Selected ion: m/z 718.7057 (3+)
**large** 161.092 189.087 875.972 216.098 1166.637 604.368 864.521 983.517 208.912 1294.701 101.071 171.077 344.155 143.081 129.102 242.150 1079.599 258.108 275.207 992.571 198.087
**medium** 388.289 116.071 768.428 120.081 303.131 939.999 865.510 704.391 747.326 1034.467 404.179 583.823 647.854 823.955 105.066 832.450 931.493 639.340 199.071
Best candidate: TSSQSQQIQSSQFISELKK - 0.99
Formula: C91H152N26O34
Calculated monoisotopic mass: 2153.0964 Da
Mass error: -0.5 ppm
Bonds covered: 14 of 18
Taxon: Liquorilactobacillus hordei
Fragment assignments:
m/z 101.07: Q immonium
m/z 120.08: F immonium
m/z 129.10: y1-H2O
m/z 161.09: a2
m/z 171.08: b2-H2O
m/z 189.09: b2
m/z 198.09: internal SQ-H2O
m/z 216.10: internal SQ
m/z 242.15: internal QI
m/z 258.11: b3-H2O
m/z 275.21: y2
m/z 303.13: internal SSQ
m/z 344.16: internal QSQ
m/z 388.29: y3
m/z 404.18: b4
m/z 583.82: y10++
m/z 604.37: y5
m/z 639.34: y11-NH3++
m/z 647.85: y11++
m/z 704.39: y12++
m/z 747.33: b7
m/z 768.43: y13++
m/z 823.96: y14-NH3++
m/z 832.45: y14++
m/z 864.52: y7
m/z 875.97: y15++
m/z 931.49: y16-NH3++
m/z 940.00: y16++
m/z 983.52: y17++
m/z 992.57: y8
m/z 1079.60: y9
m/z 1166.64: y10
m/z 1294.70: y11

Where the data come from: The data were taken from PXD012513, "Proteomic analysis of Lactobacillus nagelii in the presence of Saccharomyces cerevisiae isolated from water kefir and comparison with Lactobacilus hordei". Cultures TCA-precipitated, acetone washed, urea lysis with glass-bead disruption, DTT reduction, chloroacetamide alkylation, trypsin digestion, C18 desalting; nanoLC C18 120 min gradient on Q Exactive HF, data-dependent HCD, label-free. Conditions of this sample: organism: Liquorilactobacillus hordei; strain: TMW 1.1822; material: whole culture cells; treatment: none (single culture); time: 10 hour; medium: water kefir medium. The peptides result from digestion with trypsin. For these measurements the instrument was Q Exactive HF and fragmentation was done by HCD.